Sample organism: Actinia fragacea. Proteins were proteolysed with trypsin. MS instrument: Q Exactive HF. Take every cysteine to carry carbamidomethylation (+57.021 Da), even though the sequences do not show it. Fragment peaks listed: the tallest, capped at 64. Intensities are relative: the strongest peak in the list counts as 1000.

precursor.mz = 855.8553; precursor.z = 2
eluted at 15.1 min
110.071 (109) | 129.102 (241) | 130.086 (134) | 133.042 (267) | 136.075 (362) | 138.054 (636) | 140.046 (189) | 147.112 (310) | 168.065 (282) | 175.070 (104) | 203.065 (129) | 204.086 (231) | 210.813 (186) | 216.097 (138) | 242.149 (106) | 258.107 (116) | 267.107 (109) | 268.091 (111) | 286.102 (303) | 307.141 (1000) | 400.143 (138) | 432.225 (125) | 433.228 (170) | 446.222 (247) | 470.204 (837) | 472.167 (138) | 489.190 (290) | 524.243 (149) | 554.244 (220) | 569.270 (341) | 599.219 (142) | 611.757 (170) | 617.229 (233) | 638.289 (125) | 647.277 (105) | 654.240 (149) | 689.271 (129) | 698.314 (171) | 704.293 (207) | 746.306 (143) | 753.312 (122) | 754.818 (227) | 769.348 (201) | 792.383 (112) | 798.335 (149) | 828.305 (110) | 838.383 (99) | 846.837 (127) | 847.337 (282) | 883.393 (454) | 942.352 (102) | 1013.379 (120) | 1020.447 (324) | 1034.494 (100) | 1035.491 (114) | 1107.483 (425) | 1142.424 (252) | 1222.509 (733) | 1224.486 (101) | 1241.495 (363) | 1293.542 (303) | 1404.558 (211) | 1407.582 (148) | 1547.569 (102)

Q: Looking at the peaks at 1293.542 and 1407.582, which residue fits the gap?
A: It works out to 114.040, which fits asparagine (N) (residue mass 114.043).

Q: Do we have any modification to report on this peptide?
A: No, nothing to report.

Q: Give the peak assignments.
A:
- y2, 307.14
- y3, 470.20
- y10, 1222.51
- b12, 1241.50
- Y immonium, 136.08
- y4, 569.27
- y1, 147.11
- b3-H2O, 286.10
- y11, 1293.54
- b5, 489.19
- precursor-NH3++, 847.34
- C(cam) immonium, 133.04
- b11, 1142.42
- y1-H2O, 129.10
- y13++, 754.82
- b13, 1404.56
- y12++, 704.29
- y5, 698.31
- y10++, 611.76
- y14++, 798.34
- y12, 1407.58
- y13-NH3++, 746.31
- b4-H2O, 400.14
- b5-NH3, 472.17
- int. TN, 216.10
- y1-NH3, 130.09
- b2, 203.07
- precursor-H2O++, 846.84
- b10, 1013.38
- int. HE, 267.11
- H immonium, 110.07
- y11++, 647.28
- a2, 175.07
- b14-NH3, 1547.57

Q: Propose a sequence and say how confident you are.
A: DSTNANSHEGEVYCK
Probability correct: 99%

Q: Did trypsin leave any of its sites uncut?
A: Zero missed sites.

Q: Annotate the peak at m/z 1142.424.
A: The ion at m/z 1142.424 is b11, corresponding to the first 11 residues (DSTNANSHEGE), charge 1+.

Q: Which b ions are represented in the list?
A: b2, b5, b10, b11, b12 and b13.

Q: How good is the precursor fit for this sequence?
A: m/z (calc) = 855.8548; error = +0.5 ppm.